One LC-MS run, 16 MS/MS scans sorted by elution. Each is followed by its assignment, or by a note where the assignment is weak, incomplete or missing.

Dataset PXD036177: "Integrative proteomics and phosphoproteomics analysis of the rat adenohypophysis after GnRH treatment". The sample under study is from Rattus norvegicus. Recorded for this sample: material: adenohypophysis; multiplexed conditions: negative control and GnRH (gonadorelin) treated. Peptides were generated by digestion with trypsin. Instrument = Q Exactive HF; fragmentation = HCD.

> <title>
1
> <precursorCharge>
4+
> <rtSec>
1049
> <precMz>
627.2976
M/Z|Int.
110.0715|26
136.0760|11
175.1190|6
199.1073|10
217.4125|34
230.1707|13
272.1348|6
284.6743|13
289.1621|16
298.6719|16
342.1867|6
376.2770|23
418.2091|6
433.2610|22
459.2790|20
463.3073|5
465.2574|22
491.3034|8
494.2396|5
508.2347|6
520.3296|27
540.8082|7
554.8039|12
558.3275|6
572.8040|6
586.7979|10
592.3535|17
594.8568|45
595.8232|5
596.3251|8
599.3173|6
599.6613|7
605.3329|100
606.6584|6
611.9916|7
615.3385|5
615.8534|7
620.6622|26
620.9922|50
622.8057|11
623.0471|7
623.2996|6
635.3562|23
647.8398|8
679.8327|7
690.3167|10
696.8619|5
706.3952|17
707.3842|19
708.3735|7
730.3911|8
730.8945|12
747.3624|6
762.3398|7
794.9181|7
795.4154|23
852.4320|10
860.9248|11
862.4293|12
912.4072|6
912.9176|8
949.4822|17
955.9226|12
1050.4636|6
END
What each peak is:
- 376.2770: y1
- 491.3034: y2
- 592.3535: y3
- 690.3167: y10++
- 912.4072: y15++
- 955.9226: y16++
- 459.2790: b3
- 298.6719: b4++
- 342.1867: b5++
- 623.0471: precursor-NH3++++
- 110.0715: immonium H
- 136.0760: immonium Y
- 230.1707: tag ion
- 623.2996: precursor-NH3++++ 13C
ID: (tmt)-ATGHSGGGC(cam)ISQGQSYDTDK(tmt) with a sodium ion in place of a proton (+21.982 Da); the site is not settled
Conf.: 40%

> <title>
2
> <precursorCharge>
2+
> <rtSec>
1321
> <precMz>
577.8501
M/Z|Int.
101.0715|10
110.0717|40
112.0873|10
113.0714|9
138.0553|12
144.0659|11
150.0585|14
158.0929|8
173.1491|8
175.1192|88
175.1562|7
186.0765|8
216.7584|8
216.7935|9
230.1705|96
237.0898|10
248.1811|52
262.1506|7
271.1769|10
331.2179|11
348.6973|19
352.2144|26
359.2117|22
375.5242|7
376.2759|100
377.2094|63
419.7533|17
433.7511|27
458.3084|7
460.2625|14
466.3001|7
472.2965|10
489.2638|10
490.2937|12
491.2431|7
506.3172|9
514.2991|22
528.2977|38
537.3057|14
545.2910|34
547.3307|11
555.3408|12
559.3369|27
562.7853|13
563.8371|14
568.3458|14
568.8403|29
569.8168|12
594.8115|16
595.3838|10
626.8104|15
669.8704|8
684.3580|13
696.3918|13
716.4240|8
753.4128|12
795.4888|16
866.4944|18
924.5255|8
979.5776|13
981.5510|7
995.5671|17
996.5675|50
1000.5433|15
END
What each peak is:
- 175.1192: y1
- 458.3084: y4
- 795.4888: y7
- 359.2117: b1
- 460.2625: b2
- 559.3369: b3
- 696.3918: b4
- 348.6973: b4++
- 753.4128: b5
- 377.2094: b5++
- 866.4944: b6
- 433.7511: b6++
- 979.5776: b7
- 490.2937: b7++
- 158.0929: y1-NH3
- 271.1769: y2-NH3
- 331.2179: a1
- 568.3458: precursor-H2O++
- 568.8403: precursor-NH3++
- 110.0717: immonium H
- 112.0873: immonium R-NH3
- 230.1705: tag ion
ID: (tmt)-ETVHGLLR at M+1
Conf.: 98%
PTMs: a TMT 6/10/11-plex tag on the N-terminus; Explained intensity: 45%

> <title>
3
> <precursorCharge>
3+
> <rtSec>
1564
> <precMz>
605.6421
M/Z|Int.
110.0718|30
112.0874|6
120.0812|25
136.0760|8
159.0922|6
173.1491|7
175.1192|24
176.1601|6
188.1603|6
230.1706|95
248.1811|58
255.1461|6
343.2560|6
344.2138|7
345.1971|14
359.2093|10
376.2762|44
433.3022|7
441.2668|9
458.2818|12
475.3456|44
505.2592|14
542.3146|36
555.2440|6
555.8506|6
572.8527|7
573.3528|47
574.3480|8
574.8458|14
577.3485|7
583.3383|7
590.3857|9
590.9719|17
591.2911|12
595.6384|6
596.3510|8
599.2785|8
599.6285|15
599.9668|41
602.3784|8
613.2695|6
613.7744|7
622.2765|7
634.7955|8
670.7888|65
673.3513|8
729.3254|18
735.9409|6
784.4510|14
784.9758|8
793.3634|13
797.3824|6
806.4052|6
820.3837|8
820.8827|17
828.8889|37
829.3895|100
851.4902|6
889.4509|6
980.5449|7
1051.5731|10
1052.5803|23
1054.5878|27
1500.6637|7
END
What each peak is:
- 376.2762: y1
- 475.3456: y2
- 344.2138: b1
- 673.3513: b4
- 573.3528: y3-NH3
- 599.6285: precursor-H2O+++
- 599.9668: precursor-NH3+++
- 159.0922: immonium W
- 230.1706: tag ion
ID: (tmt)-NQNSWGTGEDVK(tmt) with a sodium ion in place of a proton (+21.982 Da); the site is not settled
Conf.: 40%

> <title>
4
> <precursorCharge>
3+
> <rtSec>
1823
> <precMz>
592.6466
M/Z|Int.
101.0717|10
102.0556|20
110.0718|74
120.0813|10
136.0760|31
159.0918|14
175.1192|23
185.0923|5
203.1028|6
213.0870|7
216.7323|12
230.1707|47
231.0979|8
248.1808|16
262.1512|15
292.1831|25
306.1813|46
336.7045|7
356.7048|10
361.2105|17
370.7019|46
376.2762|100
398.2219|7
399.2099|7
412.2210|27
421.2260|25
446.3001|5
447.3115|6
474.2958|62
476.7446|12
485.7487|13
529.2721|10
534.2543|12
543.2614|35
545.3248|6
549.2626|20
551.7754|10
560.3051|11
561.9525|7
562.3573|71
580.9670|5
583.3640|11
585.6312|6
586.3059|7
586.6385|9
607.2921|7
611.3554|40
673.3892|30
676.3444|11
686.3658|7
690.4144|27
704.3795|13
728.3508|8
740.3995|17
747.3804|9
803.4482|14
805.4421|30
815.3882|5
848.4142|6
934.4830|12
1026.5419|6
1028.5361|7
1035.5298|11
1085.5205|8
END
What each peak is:
- 376.2762: y1
- 562.3573: y2
- 690.4144: y3
- 805.4421: y4
- 934.4830: y5
- 1035.5298: y6
- 361.2105: b1
- 474.2958: b2
- 611.3554: b3
- 306.1813: b3++
- 740.3995: b4
- 370.7019: b4++
- 421.2260: b5++
- 485.7487: b6++
- 1085.5205: b7
- 543.2614: b7++
- 607.2921: b8++
- 545.3248: y2-NH3
- 673.3892: y3-NH3
- 412.2210: b5-H2O++
- 476.7446: b6-H2O++
- 534.2543: b7-H2O++
- 446.3001: a2
- 583.3640: a3
- 586.3059: precursor-H2O+++
- 586.6385: precursor-NH3+++
- 203.1028: int ET-CO
- 213.0870: int ET-H2O
- 231.0979: int ET
- 101.0717: immonium Q
- 102.0556: immonium E
- 110.0718: immonium H
- 159.0918: immonium W
- 230.1707: tag ion
ID: (tmt)-MLHETEDQWK(tmt) at M+1
Conf.: 99%
PTMs: a TMT 6/10/11-plex tag on the N-terminus and a TMT 6/10/11-plex tag on K10; Explained intensity: 73%

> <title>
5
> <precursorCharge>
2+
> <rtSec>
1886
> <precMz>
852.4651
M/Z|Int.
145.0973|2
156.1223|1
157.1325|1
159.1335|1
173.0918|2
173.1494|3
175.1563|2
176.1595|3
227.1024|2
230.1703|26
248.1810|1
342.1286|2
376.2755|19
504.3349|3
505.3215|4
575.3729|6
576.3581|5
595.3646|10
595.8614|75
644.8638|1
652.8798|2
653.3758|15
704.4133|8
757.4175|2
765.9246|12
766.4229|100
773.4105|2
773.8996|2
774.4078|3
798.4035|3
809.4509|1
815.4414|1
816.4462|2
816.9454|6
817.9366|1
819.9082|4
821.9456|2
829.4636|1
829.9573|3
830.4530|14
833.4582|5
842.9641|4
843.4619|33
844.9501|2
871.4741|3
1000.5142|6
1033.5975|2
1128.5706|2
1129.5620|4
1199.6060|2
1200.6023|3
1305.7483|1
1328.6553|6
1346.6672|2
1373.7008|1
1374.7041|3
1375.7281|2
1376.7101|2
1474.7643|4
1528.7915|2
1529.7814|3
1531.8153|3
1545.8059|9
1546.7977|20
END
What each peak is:
- 376.2755: y1
- 505.3215: y2
- 774.4078: b6
- 871.4741: b7
- 1000.5142: b8
- 815.4414: y5-NH3
- 842.9641: precursor-H2O++
- 843.4619: precursor-NH3++
- 230.1703: tag ion
- 816.4462: y5-NH3 13C
ID: (tmt)-SPSVSSPEPTEK(tmt) at M+1
Conf.: 25%
Other possibilities: (tmt)-MSDPRPSQAEK(tmt) (prob. 15%)
Another sequence also explains some of the peaks.

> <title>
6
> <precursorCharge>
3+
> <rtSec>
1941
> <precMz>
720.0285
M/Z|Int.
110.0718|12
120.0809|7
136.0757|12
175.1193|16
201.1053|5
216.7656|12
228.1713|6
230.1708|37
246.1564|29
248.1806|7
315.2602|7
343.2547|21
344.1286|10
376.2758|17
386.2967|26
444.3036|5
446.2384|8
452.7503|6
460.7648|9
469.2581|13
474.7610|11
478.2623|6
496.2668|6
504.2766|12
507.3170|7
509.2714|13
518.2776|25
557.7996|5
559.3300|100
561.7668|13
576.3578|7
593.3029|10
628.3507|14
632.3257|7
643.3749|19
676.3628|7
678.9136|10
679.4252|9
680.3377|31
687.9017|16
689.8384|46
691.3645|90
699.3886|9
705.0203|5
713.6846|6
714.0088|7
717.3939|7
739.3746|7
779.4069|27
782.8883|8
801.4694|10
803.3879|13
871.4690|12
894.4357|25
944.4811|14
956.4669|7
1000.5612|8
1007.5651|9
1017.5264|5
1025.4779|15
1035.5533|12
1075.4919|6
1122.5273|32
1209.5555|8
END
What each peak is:
- 175.1193: y1
- 246.1564: y2
- 446.2384: y4
- 593.3029: y5
- 680.3377: y6
- 779.4069: y7
- 894.4357: y8
- 1025.4779: y9
- 1122.5273: y10
- 561.7668: y10++
- 1209.5555: y11
- 474.7610: b6++
- 1035.5533: b7
- 518.2776: b7++
- 632.3257: b9++
- 689.8384: b10++
- 739.3746: b11++
- 782.8883: b12++
- 956.4669: b15++
- 509.2714: b7-H2O++
- 557.7996: b8-H2O++
- 713.6846: precursor-H2O+++
- 344.1286: int PMD
- 120.0809: immonium F
- 230.1708: tag ion
ID: (tmt)-RVTC(cam)TTSPMDVSFAEAR at M+1
Conf.: 99%
PTMs: a TMT 6/10/11-plex tag on the N-terminus and carbamidomethylation on C4; Explained intensity: 42%

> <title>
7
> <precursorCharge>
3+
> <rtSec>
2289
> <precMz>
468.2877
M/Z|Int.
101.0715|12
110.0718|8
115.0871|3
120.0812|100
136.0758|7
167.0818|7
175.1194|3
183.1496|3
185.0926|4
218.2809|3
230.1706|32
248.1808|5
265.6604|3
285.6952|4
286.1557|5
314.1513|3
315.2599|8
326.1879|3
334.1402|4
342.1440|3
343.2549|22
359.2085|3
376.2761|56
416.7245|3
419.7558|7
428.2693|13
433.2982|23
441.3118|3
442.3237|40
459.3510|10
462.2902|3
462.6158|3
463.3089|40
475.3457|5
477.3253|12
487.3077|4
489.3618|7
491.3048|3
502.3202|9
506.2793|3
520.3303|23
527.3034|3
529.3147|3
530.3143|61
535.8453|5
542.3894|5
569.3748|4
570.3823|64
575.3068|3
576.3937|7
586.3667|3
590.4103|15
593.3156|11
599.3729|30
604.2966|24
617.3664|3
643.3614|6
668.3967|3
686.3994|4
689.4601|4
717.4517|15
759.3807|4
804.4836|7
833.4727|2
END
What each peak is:
- 376.2761: y1
- 433.2982: y2
- 502.3202: y3
- 599.3729: y4
- 686.3994: y5
- 833.4727: y6
- 343.2549: b1
- 442.3237: b2
- 570.3823: b3
- 717.4517: b4
- 804.4836: b5
- 668.3967: y5-H2O
- 315.2599: a1
- 542.3894: a3
- 689.4601: a4
- 462.6158: precursor-NH3+++
- 167.0818: int PS(-h2o)
- 185.0926: int SP
- 101.0715: immonium Q
- 120.0812: immonium F
- 230.1706: tag ion
ID: (tmt)-IVQFSPS(-h2o)GK(tmt)
Conf.: 70%

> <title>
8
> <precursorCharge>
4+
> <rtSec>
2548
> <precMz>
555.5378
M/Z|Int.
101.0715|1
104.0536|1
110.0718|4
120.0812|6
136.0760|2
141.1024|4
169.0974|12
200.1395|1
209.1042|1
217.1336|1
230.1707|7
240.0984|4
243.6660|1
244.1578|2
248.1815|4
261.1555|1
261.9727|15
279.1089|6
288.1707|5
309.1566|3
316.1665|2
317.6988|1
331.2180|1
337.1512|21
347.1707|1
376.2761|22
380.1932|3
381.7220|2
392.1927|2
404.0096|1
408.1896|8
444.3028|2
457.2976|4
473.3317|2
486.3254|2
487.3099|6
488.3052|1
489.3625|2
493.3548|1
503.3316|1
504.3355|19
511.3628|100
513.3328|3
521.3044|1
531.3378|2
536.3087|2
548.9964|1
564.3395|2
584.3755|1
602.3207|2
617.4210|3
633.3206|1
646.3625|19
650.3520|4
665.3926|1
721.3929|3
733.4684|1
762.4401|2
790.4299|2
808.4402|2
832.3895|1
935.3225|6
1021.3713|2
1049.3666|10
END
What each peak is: -
ID: no reliable match

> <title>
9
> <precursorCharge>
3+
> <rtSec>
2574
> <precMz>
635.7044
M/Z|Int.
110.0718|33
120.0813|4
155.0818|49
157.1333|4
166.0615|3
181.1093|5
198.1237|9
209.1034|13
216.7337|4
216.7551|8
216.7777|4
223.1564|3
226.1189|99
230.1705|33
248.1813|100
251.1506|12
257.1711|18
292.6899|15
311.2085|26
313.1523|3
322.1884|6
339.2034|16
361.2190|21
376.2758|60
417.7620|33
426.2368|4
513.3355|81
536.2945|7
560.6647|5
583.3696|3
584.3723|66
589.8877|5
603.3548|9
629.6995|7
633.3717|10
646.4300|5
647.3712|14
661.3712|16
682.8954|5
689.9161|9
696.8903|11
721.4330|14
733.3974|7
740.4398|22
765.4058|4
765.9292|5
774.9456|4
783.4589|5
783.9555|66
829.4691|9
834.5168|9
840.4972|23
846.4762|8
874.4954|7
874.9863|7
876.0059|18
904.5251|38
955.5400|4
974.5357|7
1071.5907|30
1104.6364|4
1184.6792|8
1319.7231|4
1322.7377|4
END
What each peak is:
- 376.2758: y1
- 513.3355: y2
- 257.1711: y2++
- 584.3723: y3
- 292.6899: y3++
- 721.4330: y4
- 361.2190: y4++
- 834.5168: y5
- 417.7620: y5++
- 1071.5907: b9
- 1184.6792: b10
- 661.3712: b11++
- 696.8903: b12++
- 1319.7231: y10-H2O
- 629.6995: precursor-H2O+++
- 322.1884: int LHA
- 110.0718: immonium H
- 230.1705: tag ion
ID: (tmt)-PGALSTLSDLHAHK(tmt)
Conf.: 75%

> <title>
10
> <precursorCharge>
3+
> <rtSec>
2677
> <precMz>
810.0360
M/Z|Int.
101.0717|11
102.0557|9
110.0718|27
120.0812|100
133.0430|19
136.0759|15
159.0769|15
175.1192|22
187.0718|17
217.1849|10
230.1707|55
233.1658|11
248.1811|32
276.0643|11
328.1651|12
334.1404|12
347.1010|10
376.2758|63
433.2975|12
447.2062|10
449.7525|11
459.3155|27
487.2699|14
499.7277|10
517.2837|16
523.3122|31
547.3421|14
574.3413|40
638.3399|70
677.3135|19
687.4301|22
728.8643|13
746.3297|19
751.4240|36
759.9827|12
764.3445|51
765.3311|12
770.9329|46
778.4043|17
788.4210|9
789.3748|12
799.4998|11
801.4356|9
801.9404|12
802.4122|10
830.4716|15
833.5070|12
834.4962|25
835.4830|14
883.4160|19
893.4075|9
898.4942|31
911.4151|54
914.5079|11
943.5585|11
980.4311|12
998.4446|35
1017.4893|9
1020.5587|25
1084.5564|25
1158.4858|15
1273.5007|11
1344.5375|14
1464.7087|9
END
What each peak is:
- 376.2758: y1
- 523.3122: y2
- 638.3399: y3
- 751.4240: y4
- 898.4942: y5
- 449.7525: y5++
- 1084.5564: y7
- 517.2837: b3
- 677.3135: b4
- 764.3445: b5
- 911.4151: b6
- 998.4446: b7
- 1158.4858: b8
- 1273.5007: b9
- 1344.5375: b10
- 459.3155: y2-CH4SO
- 574.3413: y3-CH4SO
- 687.4301: y4-CH4SO
- 834.4962: y5-CH4SO
- 1020.5587: y7-CH4SO
- 746.3297: b5-H2O
- 893.4075: b6-H2O
- 980.4311: b7-H2O
- 883.4160: a6
- 159.0769: int N(deam)A-CO
- 187.0718: int N(deam)A
- 276.0643: int C(cam)N(deam)
- 334.1404: int GEF
- 347.1010: int C(cam)N(deam)A
- 102.0557: immonium E
- 120.0812: immonium F
- 133.0430: immonium C(cam)
- 230.1707: tag ion
ID: (tmt)-GTEC(cam)SFSC(cam)N(deam)AGEFLDM(ox)K(tmt)
Conf.: 98%
PTMs: a TMT 6/10/11-plex tag on the N-terminus, carbamidomethylation on C4, carbamidomethylation on C8, deamidation on N9, oxidation on M16 and a TMT 6/10/11-plex tag on K17; Explained intensity: 68%

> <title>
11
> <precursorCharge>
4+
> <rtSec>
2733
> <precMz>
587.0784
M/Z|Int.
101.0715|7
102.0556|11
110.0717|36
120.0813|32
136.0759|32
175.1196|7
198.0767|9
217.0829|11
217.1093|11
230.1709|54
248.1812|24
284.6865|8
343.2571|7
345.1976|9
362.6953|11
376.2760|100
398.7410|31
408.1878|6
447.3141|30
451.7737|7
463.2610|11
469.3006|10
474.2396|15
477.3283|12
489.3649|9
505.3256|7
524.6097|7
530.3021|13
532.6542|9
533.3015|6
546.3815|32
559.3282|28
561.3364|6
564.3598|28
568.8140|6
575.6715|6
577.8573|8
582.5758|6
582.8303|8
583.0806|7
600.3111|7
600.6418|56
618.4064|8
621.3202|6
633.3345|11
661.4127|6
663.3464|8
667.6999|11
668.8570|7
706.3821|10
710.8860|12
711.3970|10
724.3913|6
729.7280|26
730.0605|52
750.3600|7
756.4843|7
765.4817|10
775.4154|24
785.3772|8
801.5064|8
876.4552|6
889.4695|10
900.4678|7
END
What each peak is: -
ID: unassigned

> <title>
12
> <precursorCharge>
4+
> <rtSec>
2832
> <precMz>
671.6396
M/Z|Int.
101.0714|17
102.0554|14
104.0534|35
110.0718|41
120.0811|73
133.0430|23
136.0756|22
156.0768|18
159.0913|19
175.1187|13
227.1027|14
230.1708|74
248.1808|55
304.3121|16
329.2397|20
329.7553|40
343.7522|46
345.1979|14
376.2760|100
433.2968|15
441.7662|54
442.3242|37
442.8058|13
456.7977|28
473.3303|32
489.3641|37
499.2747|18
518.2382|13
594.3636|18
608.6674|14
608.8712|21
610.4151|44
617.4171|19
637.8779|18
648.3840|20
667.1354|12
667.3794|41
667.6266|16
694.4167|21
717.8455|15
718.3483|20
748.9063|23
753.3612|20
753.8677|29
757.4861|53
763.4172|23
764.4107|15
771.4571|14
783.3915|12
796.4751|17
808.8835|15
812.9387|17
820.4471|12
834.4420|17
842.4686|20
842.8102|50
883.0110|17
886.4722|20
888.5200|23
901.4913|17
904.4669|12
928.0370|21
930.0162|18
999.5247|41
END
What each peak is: -
ID: no peptide assigned

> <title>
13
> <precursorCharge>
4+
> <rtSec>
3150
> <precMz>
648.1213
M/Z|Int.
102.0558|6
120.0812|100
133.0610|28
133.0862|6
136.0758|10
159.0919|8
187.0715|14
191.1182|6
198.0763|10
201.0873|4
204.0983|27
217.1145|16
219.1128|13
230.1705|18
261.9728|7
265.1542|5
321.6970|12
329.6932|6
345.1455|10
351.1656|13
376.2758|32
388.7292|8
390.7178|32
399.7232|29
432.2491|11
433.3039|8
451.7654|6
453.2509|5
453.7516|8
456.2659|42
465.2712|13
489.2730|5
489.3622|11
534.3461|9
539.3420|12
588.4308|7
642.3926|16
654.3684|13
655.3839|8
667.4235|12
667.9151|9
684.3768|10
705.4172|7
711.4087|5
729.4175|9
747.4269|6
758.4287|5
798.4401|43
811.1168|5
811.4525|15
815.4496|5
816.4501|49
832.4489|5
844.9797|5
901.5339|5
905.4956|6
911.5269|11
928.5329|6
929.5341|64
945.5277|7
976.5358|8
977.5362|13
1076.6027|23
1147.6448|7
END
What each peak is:
- 376.2758: y1
- 539.3420: y2
- 654.3684: y3
- 642.3926: b4
- 432.2491: y5-NH3++
- 102.0558: immonium E
- 120.0812: immonium F
- 136.0758: immonium Y
- 159.0919: immonium W
- 230.1705: tag ion
ID: (tmt)-EIGLWFK(tmt)PEELIDYK(tmt) and a sodium ion in place of a proton (+21.982 Da), position not fixed by the fragments
Conf.: 25%

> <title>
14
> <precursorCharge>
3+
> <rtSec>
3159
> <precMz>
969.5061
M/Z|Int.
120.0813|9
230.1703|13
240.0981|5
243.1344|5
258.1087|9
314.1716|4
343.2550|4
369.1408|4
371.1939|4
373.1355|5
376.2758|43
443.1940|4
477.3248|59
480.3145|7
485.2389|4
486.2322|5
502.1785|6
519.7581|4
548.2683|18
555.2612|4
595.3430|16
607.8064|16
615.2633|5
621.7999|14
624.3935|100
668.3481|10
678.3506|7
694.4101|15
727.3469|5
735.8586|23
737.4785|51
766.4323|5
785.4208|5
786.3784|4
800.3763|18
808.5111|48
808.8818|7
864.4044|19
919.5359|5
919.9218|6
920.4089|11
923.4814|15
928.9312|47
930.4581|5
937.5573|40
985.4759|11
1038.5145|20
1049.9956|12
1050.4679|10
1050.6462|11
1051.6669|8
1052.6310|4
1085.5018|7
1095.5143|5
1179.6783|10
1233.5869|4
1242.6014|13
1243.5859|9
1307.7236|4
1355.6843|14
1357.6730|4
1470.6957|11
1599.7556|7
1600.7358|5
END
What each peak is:
- 376.2758: y1
- 477.3248: y2
- 624.3935: y3
- 737.4785: y4
- 808.5111: y5
- 937.5573: y6
- 1050.6462: y7
- 1179.6783: y8
- 343.2550: b1
- 480.3145: b2
- 595.3430: b3
- 694.4101: b4
- 923.4814: b6
- 1038.5145: b7
- 519.7581: b7++
- 548.2683: b8++
- 1242.6014: b9
- 621.7999: b9++
- 1355.6843: b10
- 678.3506: b10++
- 1470.6957: b11
- 735.8586: b11++
- 1599.7556: b12
- 800.3763: b12++
- 864.4044: b13++
- 928.9312: b14++
- 985.4759: b15++
- 1049.9956: b16++
- 1085.5018: b17++
- 919.5359: y6-H2O
- 727.3469: b11-NH3++
- 919.9218: b14-H2O++
- 920.4089: b14-NH3++
- 240.0981: int EQ-H2O
- 243.1344: int EL
- 258.1087: int EQ
- 314.1716: int LEA
- 371.1939: int QEL
- 373.1355: int DEQ
- 502.1785: int DEQE
- 120.0813: immonium F
- 230.1703: tag ion
ID: (tmt)-LHDVNN(deam)DGFLDEQELEALFTK(tmt)
Conf.: 65%
Other possibilities: (tmt)-LHDVN(deam)NDGFLDEQELEALFTK(tmt) (prob. 35%)
Positional isomers that this scan does not fully resolve.

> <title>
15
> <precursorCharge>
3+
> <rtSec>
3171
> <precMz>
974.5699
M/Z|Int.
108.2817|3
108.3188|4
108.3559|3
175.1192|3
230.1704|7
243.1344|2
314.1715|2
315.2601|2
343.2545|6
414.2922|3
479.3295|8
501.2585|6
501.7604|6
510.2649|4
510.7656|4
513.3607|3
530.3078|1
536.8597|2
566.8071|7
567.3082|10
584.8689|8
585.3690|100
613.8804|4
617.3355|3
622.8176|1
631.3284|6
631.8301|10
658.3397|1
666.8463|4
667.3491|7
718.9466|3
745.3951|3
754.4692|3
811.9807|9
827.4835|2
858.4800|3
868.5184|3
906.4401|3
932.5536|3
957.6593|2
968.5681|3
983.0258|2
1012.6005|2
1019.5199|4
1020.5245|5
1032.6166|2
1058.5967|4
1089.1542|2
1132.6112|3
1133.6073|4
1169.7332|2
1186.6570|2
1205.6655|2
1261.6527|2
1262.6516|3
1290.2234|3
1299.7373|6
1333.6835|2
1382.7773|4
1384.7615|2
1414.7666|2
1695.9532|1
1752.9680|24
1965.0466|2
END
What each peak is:
- 175.1192: y1
- 530.3078: y5
- 617.3355: y6
- 745.3951: y7
- 858.4800: y8
- 1058.5967: y10
- 1186.6570: y11
- 1299.7373: y12
- 1414.7666: y13
- 1695.9532: y16
- 1752.9680: y17
- 1965.0466: y19
- 983.0258: y19++
- 1290.2234: y23++
- 343.2545: b1
- 414.2922: b2
- 513.3607: b3
- 957.6593: b5
- 479.3295: b5++
- 1169.7332: b7
- 585.3690: b7++
- 613.8804: b8++
- 718.9466: b10++
- 754.4692: b11++
- 811.9807: b12++
- 868.5184: b13++
- 932.5536: b14++
- 1032.6166: b16++
- 1089.1542: b17++
- 315.2601: a1
- 968.5681: precursor-H2O+++
- 230.1704: tag ion
ID: (tmt)-IAVSK(tmt)PN(deam)GPLADLQSLLQSGAQVR
Conf.: 99%
PTMs: a TMT 6/10/11-plex tag on the N-terminus, a TMT 6/10/11-plex tag on K5 and deamidation on N7; Explained intensity: 63%

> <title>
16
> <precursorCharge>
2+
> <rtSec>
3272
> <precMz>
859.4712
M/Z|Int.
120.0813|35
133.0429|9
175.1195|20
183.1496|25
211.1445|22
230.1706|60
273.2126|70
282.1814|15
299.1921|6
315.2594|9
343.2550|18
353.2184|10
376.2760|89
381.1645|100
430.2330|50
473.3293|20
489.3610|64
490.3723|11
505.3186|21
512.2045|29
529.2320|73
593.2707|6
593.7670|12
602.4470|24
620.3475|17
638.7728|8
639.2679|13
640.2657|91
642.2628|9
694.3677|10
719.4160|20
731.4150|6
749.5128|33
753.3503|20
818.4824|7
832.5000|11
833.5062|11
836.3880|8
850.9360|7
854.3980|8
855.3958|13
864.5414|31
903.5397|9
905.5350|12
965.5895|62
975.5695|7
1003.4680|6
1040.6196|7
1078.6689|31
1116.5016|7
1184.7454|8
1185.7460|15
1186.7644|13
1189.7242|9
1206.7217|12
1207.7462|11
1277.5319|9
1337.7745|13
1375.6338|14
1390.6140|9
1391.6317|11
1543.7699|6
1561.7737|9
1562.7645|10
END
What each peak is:
- 376.2760: y1
- 489.3610: y2
- 602.4470: y3
- 749.5128: y4
- 864.5414: y5
- 965.5895: y6
- 1078.6689: y7
- 1206.7217: y8
- 1337.7745: y9
- 381.1645: b1
- 512.2045: b2
- 640.2657: b3
- 753.3503: b4
- 854.3980: b5
- 1116.5016: b7
- 836.3880: b5-H2O
- 120.0813: immonium F
- 230.1706: tag ion
ID: (tmt)-C(triox)MQLTDFILK(tmt)
Conf.: 90%
PTMs: a TMT 6/10/11-plex tag on the N-terminus, trioxidation on C1 and a TMT 6/10/11-plex tag on K10; Explained intensity: 51%